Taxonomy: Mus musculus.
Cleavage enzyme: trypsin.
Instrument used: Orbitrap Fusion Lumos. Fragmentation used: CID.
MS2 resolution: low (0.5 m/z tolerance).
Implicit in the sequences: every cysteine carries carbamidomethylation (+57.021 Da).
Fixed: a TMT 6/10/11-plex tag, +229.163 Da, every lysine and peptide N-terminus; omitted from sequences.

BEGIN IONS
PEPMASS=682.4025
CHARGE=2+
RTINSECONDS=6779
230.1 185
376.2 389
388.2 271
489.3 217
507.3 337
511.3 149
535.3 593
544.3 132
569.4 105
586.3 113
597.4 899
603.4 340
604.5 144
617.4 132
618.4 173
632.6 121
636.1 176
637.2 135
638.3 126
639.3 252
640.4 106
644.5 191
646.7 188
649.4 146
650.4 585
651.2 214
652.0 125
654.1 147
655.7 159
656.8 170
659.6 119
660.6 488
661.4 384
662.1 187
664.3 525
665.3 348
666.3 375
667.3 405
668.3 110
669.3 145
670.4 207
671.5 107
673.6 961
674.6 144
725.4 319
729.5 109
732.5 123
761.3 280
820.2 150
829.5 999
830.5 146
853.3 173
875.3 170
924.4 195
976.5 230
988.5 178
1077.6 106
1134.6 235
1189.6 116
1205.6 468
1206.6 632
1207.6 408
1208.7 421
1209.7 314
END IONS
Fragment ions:
y1: 376.2
y2: 489.3
y3: 603.4
y4: 732.5
y5: 829.5
y6: 976.5
y7: 1077.6
b2: 388.2
b3: 535.3
b5: 761.3
b6: 875.3
b7: 988.5
y3-NH3: 586.3
a3: 507.3
precursor-H2O²⁺: 673.6
y3+i: 604.5
y5+i: 830.5
Assignment: GTFPENLK
Probability correct: 99%
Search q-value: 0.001; Measured neutral mass: 1362.790 Da; Stretches of unproven order: none